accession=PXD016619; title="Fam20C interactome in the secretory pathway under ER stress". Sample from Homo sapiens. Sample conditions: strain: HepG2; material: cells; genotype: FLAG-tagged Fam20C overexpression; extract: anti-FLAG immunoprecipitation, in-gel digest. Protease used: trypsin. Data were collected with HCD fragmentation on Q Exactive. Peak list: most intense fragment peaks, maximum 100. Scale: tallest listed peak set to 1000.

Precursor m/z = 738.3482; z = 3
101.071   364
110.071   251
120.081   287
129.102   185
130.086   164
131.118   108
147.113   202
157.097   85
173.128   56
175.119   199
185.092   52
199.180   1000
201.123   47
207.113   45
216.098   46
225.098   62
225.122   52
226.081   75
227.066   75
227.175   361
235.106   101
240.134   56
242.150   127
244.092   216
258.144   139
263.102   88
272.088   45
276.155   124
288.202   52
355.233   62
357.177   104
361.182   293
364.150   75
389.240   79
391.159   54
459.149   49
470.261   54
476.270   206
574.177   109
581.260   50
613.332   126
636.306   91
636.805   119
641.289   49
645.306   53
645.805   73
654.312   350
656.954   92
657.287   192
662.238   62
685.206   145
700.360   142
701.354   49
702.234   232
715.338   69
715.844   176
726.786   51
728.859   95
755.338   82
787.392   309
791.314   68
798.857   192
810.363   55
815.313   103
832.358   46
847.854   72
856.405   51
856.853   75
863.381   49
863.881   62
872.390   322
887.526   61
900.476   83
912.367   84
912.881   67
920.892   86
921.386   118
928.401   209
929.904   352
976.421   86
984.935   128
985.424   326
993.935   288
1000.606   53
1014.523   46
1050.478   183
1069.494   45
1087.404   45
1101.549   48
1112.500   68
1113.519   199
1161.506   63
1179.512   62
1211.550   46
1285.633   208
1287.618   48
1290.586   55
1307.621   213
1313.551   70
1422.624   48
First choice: ILQDFSSDPSSNLSSHSLEK + a sodium ion in place of a proton (+21.982 Da) (site open)
Match probability: 90%
Alternative assignments: n/a
Neutral mass: 2212.023 Da
What each peak is: 147.113: y1+; 276.155: y2+; 389.240: y3+; 476.270: y4+; 613.332: y5+; 700.360: y6+; 787.392: y7+; 900.476: y8+; 1014.523: y9+; 1101.549: y10+; 1285.633: y12+; 755.338: y14++; 798.857: y15++; 872.390: y16++; 929.904: y17++; 993.935: y18++; 1050.478: y19++; 227.175: b2+; 355.233: b3+; 470.261: b4+; 928.401: b8+; 1313.551: b12+; 129.102: y1-H2O+; 130.086: y1-NH3+; 258.144: y2-H2O+; 863.381: y16-H2O++; 863.881: y16-NH3++; 920.892: y17-H2O++; 921.386: y17-NH3++; 984.935: y18-H2O++; 985.424: y18-NH3++; 199.180: a2+; 157.097: internal PS-CO; 173.128: internal LS-CO; 185.092: internal PS; 201.123: internal LS; 207.113: internal FS-CO; 216.098: internal QD-CO; 225.098: internal SH; 235.106: internal FS; 242.150: internal LQ; 244.092: internal QD; 263.102: internal DF; 357.177: internal LQD; 391.159: internal QDF; 459.149: internal FSSD(+21.98); 101.071: immonium Q; 110.071: immonium H; 120.081: immonium F